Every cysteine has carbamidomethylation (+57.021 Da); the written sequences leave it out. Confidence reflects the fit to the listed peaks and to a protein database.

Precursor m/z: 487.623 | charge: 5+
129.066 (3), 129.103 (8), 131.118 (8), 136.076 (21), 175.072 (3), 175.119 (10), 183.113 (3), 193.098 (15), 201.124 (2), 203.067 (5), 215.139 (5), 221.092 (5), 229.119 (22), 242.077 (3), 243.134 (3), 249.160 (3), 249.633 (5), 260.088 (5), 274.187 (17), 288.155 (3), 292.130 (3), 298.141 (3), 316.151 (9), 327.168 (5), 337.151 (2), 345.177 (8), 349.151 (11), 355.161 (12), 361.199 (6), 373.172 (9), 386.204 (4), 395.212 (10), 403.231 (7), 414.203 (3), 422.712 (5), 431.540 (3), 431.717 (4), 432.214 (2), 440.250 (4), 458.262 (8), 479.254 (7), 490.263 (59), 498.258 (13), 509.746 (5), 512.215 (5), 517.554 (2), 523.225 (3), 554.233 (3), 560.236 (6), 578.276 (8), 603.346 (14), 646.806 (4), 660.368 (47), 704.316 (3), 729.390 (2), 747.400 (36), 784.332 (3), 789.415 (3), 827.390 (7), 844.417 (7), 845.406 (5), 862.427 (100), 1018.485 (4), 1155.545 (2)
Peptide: GYQYILECDHHGGDYKHWR
Est. probability: 99%
Elemental formula: C109H148N32O31S | Intensity explained: 23% | Backbone bonds with an ion: 12 of 18 | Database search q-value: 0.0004 | Measured neutral mass: 2433.079 Da
Peaks accounted for:
| m/z | ion |
|---|---|
| 136.076 | imm. Y |
| 175.119 | y1 |
| 193.098 | a2 |
| 221.092 | b2 |
| 249.633 | y3^2 |
| 349.151 | b3 |
| 361.199 | y2 |
| 395.212 | y5^2 |
| 431.540 | y10^3 |
| 498.258 | y3 |
| 509.746 | y8^2 |
| 512.215 | b4 |
| 523.225 | y12^3 |
| 578.276 | y9^2 |
| 646.806 | y10^2 |
| 704.316 | y11^2 |
| 784.332 | y12^2 |
| 789.415 | y5 |
| 1018.485 | y8 |
| 1155.545 | y9 |

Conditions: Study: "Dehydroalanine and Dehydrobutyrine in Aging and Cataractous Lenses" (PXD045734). The sample was sourced from Homo sapiens. Sample conditions: material: lens fiber cells; extract: urea-insoluble fraction; lens region: cortex. Cleaved with trypsin. The mass spectrometer used was Q Exactive, with HCD as the fragmentation method.